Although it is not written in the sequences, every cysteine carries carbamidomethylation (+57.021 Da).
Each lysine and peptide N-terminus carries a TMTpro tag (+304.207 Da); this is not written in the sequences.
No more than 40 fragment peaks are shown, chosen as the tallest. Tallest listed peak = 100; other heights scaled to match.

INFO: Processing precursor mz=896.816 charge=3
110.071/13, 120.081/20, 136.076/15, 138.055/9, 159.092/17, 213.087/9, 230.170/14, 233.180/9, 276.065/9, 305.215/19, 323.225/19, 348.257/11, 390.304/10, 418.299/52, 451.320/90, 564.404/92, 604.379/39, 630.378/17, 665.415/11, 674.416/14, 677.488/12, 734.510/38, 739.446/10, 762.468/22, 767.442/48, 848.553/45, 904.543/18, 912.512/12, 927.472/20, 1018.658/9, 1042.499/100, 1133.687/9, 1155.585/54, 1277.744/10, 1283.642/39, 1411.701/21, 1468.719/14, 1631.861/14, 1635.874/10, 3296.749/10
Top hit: LWYCDLQQGSN[+0.9840]GINGILK (prob. 99%)
Modifications: deamidation on N11
Calculated monoisotopic mass: 2687.4238 Da
Explained intensity: 77%
Backbone bonds with an ion: 16 of 17
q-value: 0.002
Neutral mass: 2687.426 Da
Order not shown by the fragments: G12-I13
Peak identities:
110.071/13 (none), 120.081/20 (none), 136.076/15 (Imm-Y), 138.055/9 (none), 159.092/17 (Imm-W), 213.087/9 (none), 230.170/14 (none), 233.180/9 (none), 276.065/9 (int. CD), 305.215/19 (intact tag), 323.225/19 (none), 348.257/11 (none), 390.304/10 (a1), 418.299/52 (b1), 451.320/90 (y1), 564.404/92 (y2), 604.379/39 (b2), 630.378/17 (none), 665.415/11 (none), 674.416/14 (none), 677.488/12 (y3), 734.510/38 (y4), 739.446/10 (a3), 762.468/22 (none), 767.442/48 (b3), 848.553/45 (y5), 904.543/18 (none), 912.512/12 (none), 927.472/20 (b4), 1018.658/9 (y7), 1042.499/100 (b5), 1133.687/9 (y8), 1155.585/54 (b6), 1277.744/10 (y10), 1283.642/39 (b7), 1411.701/21 (b8), 1468.719/14 (b9), 1631.861/14 (none), 1635.874/10 (none), 3296.749/10 (none)

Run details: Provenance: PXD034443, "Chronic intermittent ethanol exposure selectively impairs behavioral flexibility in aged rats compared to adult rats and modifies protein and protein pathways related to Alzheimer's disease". The specimen is from Rattus norvegicus. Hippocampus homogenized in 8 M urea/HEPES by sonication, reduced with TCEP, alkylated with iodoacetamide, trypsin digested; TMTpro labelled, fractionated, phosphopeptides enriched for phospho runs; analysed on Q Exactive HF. Sample conditions: material: hippocampus; time: aged (70 weeks old at start); tmt mix: ethanol gavage and water gavage rats; fraction: 11. The peptides result from digestion with trypsin. The mass spectrometer was Q Exactive HF.